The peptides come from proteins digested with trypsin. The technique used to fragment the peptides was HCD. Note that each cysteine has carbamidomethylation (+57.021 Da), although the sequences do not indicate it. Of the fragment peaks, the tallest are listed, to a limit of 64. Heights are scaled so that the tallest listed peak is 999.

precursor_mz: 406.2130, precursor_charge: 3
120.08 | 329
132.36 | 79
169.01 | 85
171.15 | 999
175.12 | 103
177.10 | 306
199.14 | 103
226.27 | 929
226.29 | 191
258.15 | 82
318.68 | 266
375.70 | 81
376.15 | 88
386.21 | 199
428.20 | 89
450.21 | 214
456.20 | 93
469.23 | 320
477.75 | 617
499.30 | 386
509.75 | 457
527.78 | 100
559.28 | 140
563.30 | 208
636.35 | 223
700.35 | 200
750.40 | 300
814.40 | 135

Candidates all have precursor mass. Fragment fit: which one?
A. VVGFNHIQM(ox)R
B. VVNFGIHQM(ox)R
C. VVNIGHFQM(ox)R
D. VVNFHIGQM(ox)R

Option A. A count of matched b and y ions gives 8 for A, 6 for B, 5 for C and 5 for D.

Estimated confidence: 99%
Assignments:
ion	m/z
imm F	120.08
a2	171.15
y1	175.12
b2	199.14
y2-CH4SO	258.15
b7-NH3++	375.70
y3-CH4SO	386.21
y3	450.21
GFNH internal	456.20
y8-CH4SO++	477.75
y4-CH4SO	499.30
y8++	509.75
y9++	559.28
y4	563.30
y5-CH4SO	636.35
y5	700.35
b7-NH3	750.40
y6	814.40